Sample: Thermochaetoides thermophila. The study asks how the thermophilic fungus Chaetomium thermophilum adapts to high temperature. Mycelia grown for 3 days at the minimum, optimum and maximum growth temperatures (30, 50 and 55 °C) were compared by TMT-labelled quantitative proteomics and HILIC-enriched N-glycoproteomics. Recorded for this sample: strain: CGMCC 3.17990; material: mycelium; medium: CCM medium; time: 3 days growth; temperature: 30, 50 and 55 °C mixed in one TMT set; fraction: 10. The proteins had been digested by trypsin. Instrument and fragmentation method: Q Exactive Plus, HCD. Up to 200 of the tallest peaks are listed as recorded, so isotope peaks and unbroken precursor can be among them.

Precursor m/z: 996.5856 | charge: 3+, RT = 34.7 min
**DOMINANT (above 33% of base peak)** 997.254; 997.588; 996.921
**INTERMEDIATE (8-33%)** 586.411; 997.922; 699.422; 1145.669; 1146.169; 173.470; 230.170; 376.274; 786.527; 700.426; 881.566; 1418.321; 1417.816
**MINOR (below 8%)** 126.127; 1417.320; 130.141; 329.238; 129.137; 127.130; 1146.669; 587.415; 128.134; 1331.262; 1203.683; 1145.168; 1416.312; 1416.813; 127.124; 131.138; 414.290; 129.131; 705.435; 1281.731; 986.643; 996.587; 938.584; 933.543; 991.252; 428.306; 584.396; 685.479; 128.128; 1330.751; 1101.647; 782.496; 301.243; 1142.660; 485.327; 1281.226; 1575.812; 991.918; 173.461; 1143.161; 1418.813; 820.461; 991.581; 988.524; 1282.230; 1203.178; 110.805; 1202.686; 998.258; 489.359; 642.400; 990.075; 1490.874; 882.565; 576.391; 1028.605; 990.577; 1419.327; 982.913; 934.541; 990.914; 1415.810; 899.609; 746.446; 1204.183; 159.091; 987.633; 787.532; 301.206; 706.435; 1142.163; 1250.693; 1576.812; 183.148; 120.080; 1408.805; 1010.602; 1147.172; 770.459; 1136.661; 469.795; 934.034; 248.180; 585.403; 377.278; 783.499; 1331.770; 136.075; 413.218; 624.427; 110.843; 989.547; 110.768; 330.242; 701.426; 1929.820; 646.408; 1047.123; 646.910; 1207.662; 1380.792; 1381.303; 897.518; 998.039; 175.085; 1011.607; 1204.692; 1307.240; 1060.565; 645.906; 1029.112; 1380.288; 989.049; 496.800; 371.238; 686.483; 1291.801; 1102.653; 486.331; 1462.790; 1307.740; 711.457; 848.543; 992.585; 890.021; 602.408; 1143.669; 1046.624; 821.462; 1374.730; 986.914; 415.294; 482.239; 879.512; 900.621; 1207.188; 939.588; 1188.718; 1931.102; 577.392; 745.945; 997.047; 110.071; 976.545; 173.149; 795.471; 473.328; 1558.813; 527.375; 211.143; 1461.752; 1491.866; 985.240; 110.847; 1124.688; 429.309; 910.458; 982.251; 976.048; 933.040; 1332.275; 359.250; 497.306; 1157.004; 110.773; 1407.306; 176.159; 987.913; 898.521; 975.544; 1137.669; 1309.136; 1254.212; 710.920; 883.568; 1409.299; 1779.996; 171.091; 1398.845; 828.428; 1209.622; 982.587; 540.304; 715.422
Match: (tmt)-VVGVDPTLISSTVAEK(tmt)LDESIK(tmt) - 0.99
PTMs: a TMT 6/10/11-plex tag on the N-terminus, a TMT 6/10/11-plex tag on K16 and a TMT 6/10/11-plex tag on K22 | Molecular formula: C125[13C]12H234N27[15N]3O42 | Calculated monoisotopic mass: 2986.7411 Da | Precursor error: -2.0 ppm | Matched intensity: 26% | Bond coverage: 17 of 21 | Species: Chaetomium thermophilum | Observed mass: 2986.735 Da
Matched peaks:
376.274	y1
489.359	y2
576.391	y3
705.435	y4
820.461	y5
933.543	y6
645.906	y7(2+)
1490.874	y9
745.945	y9(2+)
795.471	y10(2+)
933.040	y13(2+)
1145.168	y17(2+)
1202.686	y18(2+)
329.238	b1
428.306	b2
485.327	b3
584.396	b4
699.422	b5
897.518	b7
1010.602	b8
1142.163	b18(2+)
359.250	y1-NH3
1136.661	y17-NH3(2+)
879.512	b7-H2O
301.243	a1
996.587	prec(3+)
715.422	int EK(tmt)LD
230.170	cleaved tag
126.127	reporter
127.124	reporter
127.130	reporter
128.128	reporter
128.134	reporter
129.131	reporter
129.137	reporter
130.141	reporter
131.138	reporter
330.242	b1 isotope
377.278	y1 isotope
429.309	b2 isotope
486.331	b3 isotope
577.392	y3 isotope
585.403	b4 isotope
646.408	y7(2+) isotope
646.910	y7(2+) 2nd isotope
700.426	b5 isotope
701.426	b5 2nd isotope
706.435	y4 isotope
821.462	y5 isotope
898.521	b7 isotope
934.541	y6 isotope
1011.607	b8 isotope
1142.660	b18(2+) isotope
1143.161	b18(2+) 2nd isotope
1143.669	b18(2+) 3rd isotope
1203.178	y18(2+) isotope
1203.683	y18(2+) 2nd isotope
1204.183	y18(2+) 3rd isotope
1491.866	y9 isotope